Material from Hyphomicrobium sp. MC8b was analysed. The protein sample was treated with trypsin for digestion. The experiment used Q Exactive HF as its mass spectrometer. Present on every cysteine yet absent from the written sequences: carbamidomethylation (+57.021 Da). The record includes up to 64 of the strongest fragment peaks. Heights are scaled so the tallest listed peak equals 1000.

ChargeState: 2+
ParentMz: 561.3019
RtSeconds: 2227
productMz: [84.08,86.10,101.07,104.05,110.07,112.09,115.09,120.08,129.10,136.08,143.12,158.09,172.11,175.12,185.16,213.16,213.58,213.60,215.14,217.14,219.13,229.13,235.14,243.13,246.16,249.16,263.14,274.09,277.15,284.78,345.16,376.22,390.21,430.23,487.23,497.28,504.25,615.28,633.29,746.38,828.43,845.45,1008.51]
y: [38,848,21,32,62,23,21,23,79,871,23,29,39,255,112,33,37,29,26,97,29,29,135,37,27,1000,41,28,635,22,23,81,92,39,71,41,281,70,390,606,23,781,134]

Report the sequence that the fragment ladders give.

Precursor at m/z 561.3019 and 2+, hence neutral mass 1120.589 Da.

y series, C-terminal residue first, counted from water plus a proton (19.018):
y1 175.12: +156.10 = R
y2 246.16: +71.04 = A
y4 390.21: +144.05 = maybe G + S; order not shown
y5 504.25: +114.04 = N
y6 633.29: +129.04 = E
y7 746.38: +113.09 = L/I
y8 845.45: +99.07 = V
y9 1008.51: +163.06 = Y
Step from the last y ion to MH+: 113.09 = L/I

Beginning at a proton (1.007), read the b ions from the N-terminus:
b2 277.15: +276.14 = maybe L/I + Y; order not shown
b3 376.22: +99.07 = V

Combined: LYVLEN[144.05]AR. These steps give only the mass of each gap. I and L are not distinguished.

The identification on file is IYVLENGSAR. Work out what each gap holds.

- GS: calculated 144.053, observed 144.05
Whole peptide: calculated 1120.588 Da, measured 1120.589.

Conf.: confident, 99%
Assigned peaks: 86.10 is immonium L/I, 112.09 is immonium R-NH3, 136.08 is immonium Y, 158.09 is y1-NH3, 175.12 is y1, 185.16 is internal VL-CO, 213.16 is internal VL, 215.14 is internal LE-CO, 229.13 is y2-NH3, 235.14 is internal YV-CO, 243.13 is internal LE, 246.16 is y2, 249.16 is a2, 263.14 is internal YV, 277.15 is b2, 376.22 is b3, 390.21 is y4, 487.23 is y5-NH3, 504.25 is y5, 615.28 is y6-H2O, 633.29 is y6, 746.38 is y7, 828.43 is y8-NH3, 845.45 is y8, 1008.51 is y9